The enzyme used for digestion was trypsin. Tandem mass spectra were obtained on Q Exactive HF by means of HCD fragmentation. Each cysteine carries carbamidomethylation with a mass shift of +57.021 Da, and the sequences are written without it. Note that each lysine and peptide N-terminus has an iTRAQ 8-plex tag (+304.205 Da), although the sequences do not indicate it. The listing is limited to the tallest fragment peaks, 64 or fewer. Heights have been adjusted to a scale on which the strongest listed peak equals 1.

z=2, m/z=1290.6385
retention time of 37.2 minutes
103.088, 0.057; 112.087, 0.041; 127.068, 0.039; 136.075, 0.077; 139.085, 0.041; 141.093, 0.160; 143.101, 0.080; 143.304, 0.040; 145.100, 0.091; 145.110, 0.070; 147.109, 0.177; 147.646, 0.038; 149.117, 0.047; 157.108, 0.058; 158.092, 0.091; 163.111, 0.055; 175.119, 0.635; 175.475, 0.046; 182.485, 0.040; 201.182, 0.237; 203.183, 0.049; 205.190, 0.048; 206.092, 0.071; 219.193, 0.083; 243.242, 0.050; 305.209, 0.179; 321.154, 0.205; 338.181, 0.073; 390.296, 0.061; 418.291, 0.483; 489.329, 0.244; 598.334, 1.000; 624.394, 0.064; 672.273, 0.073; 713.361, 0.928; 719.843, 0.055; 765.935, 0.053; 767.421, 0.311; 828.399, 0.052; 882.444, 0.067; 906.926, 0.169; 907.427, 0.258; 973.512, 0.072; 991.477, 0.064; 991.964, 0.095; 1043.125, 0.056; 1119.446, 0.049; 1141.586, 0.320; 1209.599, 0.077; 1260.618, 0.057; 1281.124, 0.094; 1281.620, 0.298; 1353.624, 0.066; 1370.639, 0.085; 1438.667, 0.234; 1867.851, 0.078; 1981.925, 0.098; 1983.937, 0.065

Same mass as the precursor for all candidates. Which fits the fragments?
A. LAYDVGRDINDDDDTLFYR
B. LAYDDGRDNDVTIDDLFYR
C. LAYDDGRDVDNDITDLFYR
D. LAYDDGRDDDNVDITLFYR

(B)

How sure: highly likely
Interpreted peaks: {"y1": 175.12, "y2": 338.18, "y4": 598.33, "y5": 713.36, "y6": 828.40, "y9": 1141.59, "y11": 1370.64, "y15²⁺": 907.43, "b1": 418.29, "b2": 489.33, "b4": 767.42, "b5": 882.44, "b15²⁺": 991.96, "y1-H2O": 157.11, "y1-NH3": 158.09, "y2-NH3": 321.15, "y11-NH3": 1353.62, "a1": 390.30, "a3": 624.39, "precursor-H2O²⁺": 1281.62, "imm(R-NH3)": 112.09, "imm(Y)": 136.08}